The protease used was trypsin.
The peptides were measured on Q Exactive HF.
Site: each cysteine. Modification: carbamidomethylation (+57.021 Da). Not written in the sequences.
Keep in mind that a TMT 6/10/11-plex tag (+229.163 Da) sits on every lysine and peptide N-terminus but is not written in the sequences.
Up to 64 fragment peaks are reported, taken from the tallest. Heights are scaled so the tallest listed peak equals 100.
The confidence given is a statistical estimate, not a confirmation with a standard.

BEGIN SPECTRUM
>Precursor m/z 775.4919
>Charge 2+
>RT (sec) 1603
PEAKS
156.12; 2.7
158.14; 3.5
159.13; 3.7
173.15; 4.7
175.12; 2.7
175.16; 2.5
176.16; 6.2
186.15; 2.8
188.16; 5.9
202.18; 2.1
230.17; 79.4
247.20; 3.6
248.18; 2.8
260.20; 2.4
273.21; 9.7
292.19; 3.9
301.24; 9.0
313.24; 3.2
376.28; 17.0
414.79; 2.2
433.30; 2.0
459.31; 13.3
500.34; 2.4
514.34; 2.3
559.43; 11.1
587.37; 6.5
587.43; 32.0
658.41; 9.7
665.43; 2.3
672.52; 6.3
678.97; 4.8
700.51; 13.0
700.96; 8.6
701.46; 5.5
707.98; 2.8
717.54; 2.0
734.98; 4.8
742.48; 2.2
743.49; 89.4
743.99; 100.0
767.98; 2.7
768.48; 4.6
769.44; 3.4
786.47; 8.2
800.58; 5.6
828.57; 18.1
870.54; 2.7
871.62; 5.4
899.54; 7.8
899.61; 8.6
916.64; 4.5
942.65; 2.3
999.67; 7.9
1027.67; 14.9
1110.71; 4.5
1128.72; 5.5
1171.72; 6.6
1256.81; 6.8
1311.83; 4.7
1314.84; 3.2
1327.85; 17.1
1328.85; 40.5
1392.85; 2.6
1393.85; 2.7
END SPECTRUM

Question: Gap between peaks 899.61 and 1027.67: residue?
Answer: A gap of 128.06 fits glutamine (Q), residue mass 128.06.

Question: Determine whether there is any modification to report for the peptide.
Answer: Yes (oxidation on M6).

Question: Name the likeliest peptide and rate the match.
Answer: KLQAQM(ox)K - 99%

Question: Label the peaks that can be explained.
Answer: 376.28 [y1], 587.43 [b1], 700.51 [b2], 828.57 [b3], 899.61 [b4], 1027.67 [b5], 514.34 [b5++], 459.31 [y2-CH4SO], 587.37 [y3-CH4SO], 658.41 [y4-CH4SO], 786.47 [y5-CH4SO], 1110.71 [b6-CH4SO], 559.43 [a1], 672.52 [a2], 800.58 [a3], 871.62 [a4], 999.67 [a5], 743.49 [precursor-CH4SO++], 230.17 [whole tag], 743.99 [precursor-CH4SO++ iso1]

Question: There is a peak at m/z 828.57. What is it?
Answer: m/z 828.57 is due to b3, that is, the first 3 residues (KLQ), charge 1+.

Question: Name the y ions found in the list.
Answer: y1.

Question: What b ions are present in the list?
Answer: b1, b2, b3, b4 and b5.